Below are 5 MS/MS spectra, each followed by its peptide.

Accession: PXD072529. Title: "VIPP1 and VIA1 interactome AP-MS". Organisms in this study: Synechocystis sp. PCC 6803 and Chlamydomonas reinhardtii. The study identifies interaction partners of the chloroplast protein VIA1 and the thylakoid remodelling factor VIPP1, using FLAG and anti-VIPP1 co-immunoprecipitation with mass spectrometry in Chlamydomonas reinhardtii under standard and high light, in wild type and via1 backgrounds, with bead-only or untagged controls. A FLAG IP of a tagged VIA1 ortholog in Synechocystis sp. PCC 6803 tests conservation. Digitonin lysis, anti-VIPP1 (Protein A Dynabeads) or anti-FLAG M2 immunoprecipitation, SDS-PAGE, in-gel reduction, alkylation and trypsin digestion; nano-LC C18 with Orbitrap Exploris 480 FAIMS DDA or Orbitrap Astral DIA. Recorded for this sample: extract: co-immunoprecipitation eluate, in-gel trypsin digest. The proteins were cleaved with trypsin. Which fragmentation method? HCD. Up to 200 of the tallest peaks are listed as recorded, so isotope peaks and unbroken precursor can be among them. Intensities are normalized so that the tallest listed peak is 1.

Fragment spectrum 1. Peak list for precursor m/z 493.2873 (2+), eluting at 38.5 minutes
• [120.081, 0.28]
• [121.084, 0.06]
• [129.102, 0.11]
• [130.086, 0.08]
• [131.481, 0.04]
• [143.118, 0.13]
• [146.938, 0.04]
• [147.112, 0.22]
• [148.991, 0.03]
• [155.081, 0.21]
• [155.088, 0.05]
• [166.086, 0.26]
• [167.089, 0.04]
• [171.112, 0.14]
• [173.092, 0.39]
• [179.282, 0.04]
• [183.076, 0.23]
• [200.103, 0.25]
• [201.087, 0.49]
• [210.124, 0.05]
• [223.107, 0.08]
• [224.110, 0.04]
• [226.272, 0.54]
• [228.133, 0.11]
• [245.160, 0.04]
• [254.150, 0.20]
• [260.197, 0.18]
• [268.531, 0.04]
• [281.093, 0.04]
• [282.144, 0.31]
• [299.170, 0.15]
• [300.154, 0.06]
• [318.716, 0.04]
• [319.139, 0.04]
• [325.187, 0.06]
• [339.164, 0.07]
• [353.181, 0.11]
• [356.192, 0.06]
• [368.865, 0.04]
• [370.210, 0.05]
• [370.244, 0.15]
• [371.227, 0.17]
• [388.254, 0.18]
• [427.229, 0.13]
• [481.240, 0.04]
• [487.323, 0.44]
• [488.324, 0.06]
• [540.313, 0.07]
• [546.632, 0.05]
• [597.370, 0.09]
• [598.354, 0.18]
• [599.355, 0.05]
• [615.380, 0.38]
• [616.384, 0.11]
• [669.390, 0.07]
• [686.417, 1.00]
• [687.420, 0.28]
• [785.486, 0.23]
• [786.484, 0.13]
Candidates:
1. EAVAQVQIK - 0.99
Modified residues: none
Precursor mass error: -0.4 ppm
Protein match: Small ribosomal subunit protein uS9c (rps9, O20029)
Protein positions: 13-21
Neutral mass: 984.560 Da
Peak assignments:
686.417 → y6
201.087 → b2
487.323 → y4
173.092 → a2
615.380 → y5
282.144 → b3-H2O
687.420 → y6 M+1
200.103 → internal-AQ
785.486 → y7
183.076 → b2-H2O
147.112 → y1
598.354 → y5-NH3
260.197 → y2
388.254 → y3
371.227 → y3-NH3
299.170 → internal-VAQ
370.244 → y3-H2O
171.112 → internal-AV
786.484 → y7 M+1
427.229 → internal-AQVQ
143.118 → internal-AV-CO
616.384 → y5 M+1
129.102 → y1-H2O
228.133 → internal-QV
353.181 → b4-H2O
130.086 → y1-NH3
669.390 → y6-NH3
488.324 → y4 M+1
356.192 → internal-QVQ
300.154 → b3
599.355 → y5-NH3 M+1
370.210 → internal-AVAQ
481.240 → b5-H2O

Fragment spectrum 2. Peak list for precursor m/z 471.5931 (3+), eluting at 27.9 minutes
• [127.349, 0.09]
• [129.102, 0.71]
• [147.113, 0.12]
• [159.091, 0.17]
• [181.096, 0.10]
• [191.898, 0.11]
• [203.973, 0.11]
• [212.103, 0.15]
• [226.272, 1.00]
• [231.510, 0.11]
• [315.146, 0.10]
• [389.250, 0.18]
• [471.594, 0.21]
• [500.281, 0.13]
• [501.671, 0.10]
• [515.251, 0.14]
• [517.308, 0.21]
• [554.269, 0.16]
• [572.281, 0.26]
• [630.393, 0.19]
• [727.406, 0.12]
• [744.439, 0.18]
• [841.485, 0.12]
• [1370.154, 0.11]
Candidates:
1. KWQEPNLQNKK - 0.99
Modified residues: none
Precursor mass error: +0.2 ppm
Protein match: Large ribosomal subunit protein bL28c (CHLRE_06g265800v5, A8HWS8)
Protein positions: 59-69
Neutral mass: 1411.757 Da
Peak assignments:
129.102 → y1-H2O
572.281 → b4
517.308 → y4
471.594 → parent^3+
630.393 → y5
744.439 → y6
389.250 → y3
159.091 → immonium W
554.269 → b4-H2O
500.281 → y4-NH3
841.485 → y7
727.406 → y6-NH3
147.113 → y1

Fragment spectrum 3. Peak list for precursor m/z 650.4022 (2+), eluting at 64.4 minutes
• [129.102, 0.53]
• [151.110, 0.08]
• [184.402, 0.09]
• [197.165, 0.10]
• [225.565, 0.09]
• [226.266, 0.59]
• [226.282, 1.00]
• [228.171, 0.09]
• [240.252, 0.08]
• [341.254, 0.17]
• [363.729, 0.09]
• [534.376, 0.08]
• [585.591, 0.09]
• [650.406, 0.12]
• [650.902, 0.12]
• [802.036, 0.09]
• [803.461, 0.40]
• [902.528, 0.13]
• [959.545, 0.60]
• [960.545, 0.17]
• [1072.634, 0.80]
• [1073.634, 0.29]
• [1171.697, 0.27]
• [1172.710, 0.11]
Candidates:
1. KVIGVTSLDIVR - 0.90
Modified residues: none
Precursor mass error: -1.8 ppm
Protein match: malate dehydrogenase (MDH2, P93106)
Protein positions: 177-188
Neutral mass: 1298.790 Da
Peak assignments:
1072.634 → y10
959.545 → y9
803.461 → y7
1073.634 → y10 M+1
1171.697 → y11
341.254 → b3
960.545 → y9 M+1
902.528 → y8
650.406 → parent^2+
650.902 → parent^2+ M+1
1172.710 → y11 M+1
228.171 → b2

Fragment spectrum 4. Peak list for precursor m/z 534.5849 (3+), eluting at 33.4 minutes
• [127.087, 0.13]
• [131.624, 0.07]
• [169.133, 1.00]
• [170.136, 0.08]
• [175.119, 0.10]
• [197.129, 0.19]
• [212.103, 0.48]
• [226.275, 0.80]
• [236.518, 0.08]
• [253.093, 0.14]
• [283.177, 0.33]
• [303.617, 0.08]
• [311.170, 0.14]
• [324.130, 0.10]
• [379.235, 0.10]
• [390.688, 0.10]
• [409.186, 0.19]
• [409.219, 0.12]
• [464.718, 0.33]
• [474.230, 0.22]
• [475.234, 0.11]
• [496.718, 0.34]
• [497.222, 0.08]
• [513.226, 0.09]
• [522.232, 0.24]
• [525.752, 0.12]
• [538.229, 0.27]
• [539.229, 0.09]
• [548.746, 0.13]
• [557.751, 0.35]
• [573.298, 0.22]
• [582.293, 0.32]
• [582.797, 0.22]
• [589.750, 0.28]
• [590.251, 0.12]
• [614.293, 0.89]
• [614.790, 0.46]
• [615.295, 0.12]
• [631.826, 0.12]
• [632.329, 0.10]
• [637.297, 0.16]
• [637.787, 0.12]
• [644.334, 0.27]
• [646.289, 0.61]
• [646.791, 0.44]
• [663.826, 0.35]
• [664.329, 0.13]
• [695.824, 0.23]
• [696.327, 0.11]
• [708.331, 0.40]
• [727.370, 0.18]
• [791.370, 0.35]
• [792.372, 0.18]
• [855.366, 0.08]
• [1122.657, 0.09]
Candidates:
1. GGPVLADHM[Oxidation]AVESM[Oxidation]R - 0.99
Modified residues: oxidation on M9 and oxidation on M14
Precursor mass error: -0.6 ppm
Protein match: Uncharacterized protein (CHLRE_03g165950v5, A8IFD3)
Protein positions: 235-249
Neutral mass: 1600.733 Da
Peak assignments:
614.293 → y11-CH4SO^2+
646.289 → y11^2+
212.103 → b3
614.790 → y11-CH4SO^2+ M+1
646.791 → y11^2+ M+1
708.331 → y6
557.751 → y10-CH4SO^2+
663.826 → y12-CH4SO^2+
791.370 → y7-CH4SO
496.718 → y8^2+
283.177 → a4
464.718 → y8-CH4SO^2+
589.750 → y10^2+
644.334 → y6-CH4SO
538.229 → y4
695.824 → y12^2+
474.230 → b10-H2O^2+
573.298 → y5-CH4SO
409.186 → y3
792.372 → y7-CH4SO M+1
637.297 → y5
311.170 → b4
664.329 → y12-CH4SO^2+ M+1
615.295 → y11-CH4SO^2+ M+2
637.787 → y11-NH3^2+
590.251 → y10^2+ M+1
696.327 → y12^2+ M+1
175.119 → y1
324.130 → internal-ADH
539.229 → y4 M+1
855.366 → y7
497.222 → y8^2+ M+1

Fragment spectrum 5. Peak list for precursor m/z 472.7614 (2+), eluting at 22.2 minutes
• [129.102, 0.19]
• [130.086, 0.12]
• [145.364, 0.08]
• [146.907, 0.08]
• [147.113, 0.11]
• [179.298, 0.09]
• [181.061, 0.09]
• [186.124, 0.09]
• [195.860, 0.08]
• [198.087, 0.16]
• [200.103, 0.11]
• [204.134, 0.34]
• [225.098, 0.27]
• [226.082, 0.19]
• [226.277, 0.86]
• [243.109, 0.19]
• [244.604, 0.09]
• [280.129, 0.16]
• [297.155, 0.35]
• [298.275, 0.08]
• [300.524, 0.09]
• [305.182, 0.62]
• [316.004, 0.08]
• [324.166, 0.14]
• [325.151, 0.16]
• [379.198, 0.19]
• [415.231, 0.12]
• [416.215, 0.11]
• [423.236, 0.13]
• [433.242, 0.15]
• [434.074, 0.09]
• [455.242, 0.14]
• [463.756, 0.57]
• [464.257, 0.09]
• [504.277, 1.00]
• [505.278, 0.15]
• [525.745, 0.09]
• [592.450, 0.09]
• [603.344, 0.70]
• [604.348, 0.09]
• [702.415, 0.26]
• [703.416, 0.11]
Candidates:
1. QNVVAQTGK - 0.99
Modified residues: none
Precursor mass error: -0.5 ppm
Protein match: DNA-directed RNA polymerase subunit beta'' (rpoC2, Q7PCJ6)
Protein positions: 2895-2903
Neutral mass: 943.508 Da
Peak assignments:
504.277 → y5
603.344 → y6
305.182 → y3
463.756 → parent-H2O^2+
204.134 → y2
225.098 → b2-H2O
702.415 → y7
129.102 → y1-H2O
226.082 → b2-NH3
243.109 → b2
325.151 → b3-NH3
433.242 → y4
505.278 → y5 M+1
324.166 → b3-H2O
423.236 → b4-H2O
130.086 → y1-NH3
415.231 → y4-H2O
200.103 → internal-AQ
416.215 → y4-NH3
147.113 → y1
703.416 → y7 M+1
604.348 → y6 M+1
186.124 → y2-H2O
464.257 → parent-H2O^2+ M+1